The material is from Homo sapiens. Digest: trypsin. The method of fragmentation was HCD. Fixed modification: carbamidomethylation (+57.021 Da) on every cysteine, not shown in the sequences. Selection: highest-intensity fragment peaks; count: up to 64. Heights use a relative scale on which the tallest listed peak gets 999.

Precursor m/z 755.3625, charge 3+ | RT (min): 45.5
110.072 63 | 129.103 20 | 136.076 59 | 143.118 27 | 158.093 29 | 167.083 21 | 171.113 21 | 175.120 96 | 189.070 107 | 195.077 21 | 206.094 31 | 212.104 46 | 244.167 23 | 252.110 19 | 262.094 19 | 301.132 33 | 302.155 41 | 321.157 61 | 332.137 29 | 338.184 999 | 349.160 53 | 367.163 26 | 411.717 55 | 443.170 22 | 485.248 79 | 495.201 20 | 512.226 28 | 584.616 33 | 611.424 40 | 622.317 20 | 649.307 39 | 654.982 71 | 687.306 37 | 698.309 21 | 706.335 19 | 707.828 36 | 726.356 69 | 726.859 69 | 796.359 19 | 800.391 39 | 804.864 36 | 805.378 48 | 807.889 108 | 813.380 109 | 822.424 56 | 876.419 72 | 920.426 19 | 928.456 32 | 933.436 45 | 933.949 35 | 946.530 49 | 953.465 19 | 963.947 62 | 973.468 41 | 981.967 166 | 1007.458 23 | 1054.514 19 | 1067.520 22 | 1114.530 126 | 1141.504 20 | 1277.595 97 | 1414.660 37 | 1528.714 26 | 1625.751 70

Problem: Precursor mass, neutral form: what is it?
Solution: The neutral mass is 2263.066 Da, from (m/z − 1.00728) × 3.

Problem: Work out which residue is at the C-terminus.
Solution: That is arginine (R).

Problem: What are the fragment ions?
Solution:
* 110.07 = imm H
* 136.08 = imm Y
* 143.12 = internal-GL-CO
* 158.09 = y(1)-NH3
* 171.11 = internal-GL
* 175.12 = y(1)
* 189.07 = b(2)
* 212.10 = internal-PN
* 252.11 = internal-NH
* 301.13 = internal-HY
* 302.16 = b(3)
* 321.16 = y(2)-NH3
* 338.18 = y(2)
* 411.72 = y(6)++
* 485.25 = internal-DVNR
* 512.23 = internal-PNHY
* 654.98 = y(15)+++
* 698.31 = internal-PNHYW
* 706.34 = y(5)-NH3
* 726.36 = y(11)++
* 726.86 = y(11)++ isotope
* 807.89 = y(12)++
* 813.38 = b(7)
* 822.42 = y(6)
* 876.42 = y(13)++
* 920.43 = y(7)-NH3
* 933.44 = y(14)++
* 963.95 = b(16)++
* 981.97 = y(15)++
* 1007.46 = y(8)-NH3

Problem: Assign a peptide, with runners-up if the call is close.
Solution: MGLPNHYWQLSDVNRDYR
Certainty: confident, 99%
Could also be: none